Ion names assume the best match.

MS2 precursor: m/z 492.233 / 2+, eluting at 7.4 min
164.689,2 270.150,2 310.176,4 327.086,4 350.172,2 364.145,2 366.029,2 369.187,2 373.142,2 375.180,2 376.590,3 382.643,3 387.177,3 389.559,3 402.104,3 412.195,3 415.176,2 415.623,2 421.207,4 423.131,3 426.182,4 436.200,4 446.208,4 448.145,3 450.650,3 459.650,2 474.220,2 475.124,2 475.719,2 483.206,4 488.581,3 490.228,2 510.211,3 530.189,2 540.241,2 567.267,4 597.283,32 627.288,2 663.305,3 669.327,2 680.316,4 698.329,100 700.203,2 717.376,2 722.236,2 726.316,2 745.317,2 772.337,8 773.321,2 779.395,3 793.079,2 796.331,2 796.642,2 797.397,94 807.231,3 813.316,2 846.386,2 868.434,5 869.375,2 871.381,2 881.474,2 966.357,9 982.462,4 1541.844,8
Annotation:
m/z 310.176: y2
m/z 597.283: y5
m/z 698.329: y6
m/z 797.397: y7
m/z 474.220: b5
m/z 421.207: y3-18
m/z 680.316: y6-18
m/z 364.145: internal AEY
ID: GEVTSAEYK (confident, 99%)
PTMs: none; Monoisotopic mass: 982.4607 Da; Bonds covered: 5 of 8; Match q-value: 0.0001; Precursor neutral mass: 982.451 Da; Residues the ladder does not order: G1-E2, A6-E7, Y8-K9

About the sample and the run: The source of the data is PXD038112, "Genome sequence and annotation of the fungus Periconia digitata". The origin of the sample is Periconia digitata. Conditions of this sample: strain: Y3 (CNCM I-4278); material: mycelium. Protein cleavage by trypsin. Tandem mass spectra were obtained on timsTOF Pro.